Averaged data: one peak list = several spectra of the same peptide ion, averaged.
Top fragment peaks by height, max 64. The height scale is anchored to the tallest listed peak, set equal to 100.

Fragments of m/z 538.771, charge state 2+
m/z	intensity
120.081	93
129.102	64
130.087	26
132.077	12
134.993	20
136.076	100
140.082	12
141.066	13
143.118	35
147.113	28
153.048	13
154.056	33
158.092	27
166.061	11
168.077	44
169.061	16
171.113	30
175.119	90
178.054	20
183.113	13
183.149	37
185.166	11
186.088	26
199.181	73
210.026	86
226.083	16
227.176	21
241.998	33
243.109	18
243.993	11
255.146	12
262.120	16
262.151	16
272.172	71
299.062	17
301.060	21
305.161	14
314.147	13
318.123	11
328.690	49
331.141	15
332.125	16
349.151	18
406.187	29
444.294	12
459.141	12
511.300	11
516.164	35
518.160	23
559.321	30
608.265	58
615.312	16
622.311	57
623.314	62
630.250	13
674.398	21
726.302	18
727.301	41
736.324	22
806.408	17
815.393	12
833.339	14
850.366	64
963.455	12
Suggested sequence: LLNQAMAC(cam)R (almost certain, 99%)
PTMs: carbamidomethylation on C8; Matched intensity: 24%; Cleavages seen: 6 of 8; From protein: Multiphosphoryl transfer protein 2 (ptsA, P32670); Location: 660-668
Peak annotations:
* 158.092 = y1-NH3
* 175.119 = y1
* 199.181 = a2
* 227.176 = b2
* 314.147 = int(NQA)
* 318.123 = y2-NH3
* 331.141 = int(QAM)
* 406.187 = y3
* 608.265 = y5
* 736.324 = y6
* 833.339 = y7-NH3
* 850.366 = y7
* 963.455 = y8

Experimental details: The biological source of the sample is Escherichia coli. Tandem mass spectra were obtained by HCD.